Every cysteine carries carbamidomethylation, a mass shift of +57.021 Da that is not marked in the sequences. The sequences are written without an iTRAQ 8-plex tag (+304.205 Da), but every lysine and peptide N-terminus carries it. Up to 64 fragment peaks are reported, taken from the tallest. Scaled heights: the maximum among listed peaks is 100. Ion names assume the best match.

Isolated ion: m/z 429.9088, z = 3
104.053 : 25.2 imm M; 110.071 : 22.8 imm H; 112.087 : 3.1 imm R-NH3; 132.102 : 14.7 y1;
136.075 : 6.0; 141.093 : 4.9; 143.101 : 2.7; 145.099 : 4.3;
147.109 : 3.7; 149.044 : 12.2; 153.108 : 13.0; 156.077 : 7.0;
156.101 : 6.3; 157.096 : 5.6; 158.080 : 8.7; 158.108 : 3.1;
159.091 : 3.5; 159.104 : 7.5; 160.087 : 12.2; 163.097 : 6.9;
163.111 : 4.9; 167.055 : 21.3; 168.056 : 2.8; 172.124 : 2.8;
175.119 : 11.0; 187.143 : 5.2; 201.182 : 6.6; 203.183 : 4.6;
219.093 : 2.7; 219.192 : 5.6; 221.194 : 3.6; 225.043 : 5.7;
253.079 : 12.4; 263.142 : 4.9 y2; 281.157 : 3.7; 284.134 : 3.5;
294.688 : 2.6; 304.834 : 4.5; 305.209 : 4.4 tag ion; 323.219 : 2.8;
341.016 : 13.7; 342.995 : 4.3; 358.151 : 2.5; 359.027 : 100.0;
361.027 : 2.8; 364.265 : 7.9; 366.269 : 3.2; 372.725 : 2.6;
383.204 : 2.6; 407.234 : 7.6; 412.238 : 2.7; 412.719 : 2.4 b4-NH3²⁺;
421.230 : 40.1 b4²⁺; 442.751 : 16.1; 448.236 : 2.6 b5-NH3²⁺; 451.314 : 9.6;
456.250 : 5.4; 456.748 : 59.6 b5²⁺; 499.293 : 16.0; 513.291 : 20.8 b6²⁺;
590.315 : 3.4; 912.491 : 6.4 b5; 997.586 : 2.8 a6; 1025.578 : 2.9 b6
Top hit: HRNEALML
Estimated confidence: good, 90%
Mods: only the fixed ones
Chemical formula: C48[13C]7H94N17[15N]O15S
Calculated monoisotopic mass: 1286.7072 Da
Mass error: -2.0 ppm
Bonds covered: 4 of 7
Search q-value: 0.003
Neutral mass: 1286.705 Da

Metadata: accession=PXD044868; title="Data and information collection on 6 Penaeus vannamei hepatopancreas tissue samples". Sampled organism(s): Penaeus vannamei. Sample conditions: material: hepatopancreas; treatment: white spot syndrome virus infection; time: 12 h post infection. The digestion used trypsin. For these measurements the instrument was Q Exactive HF.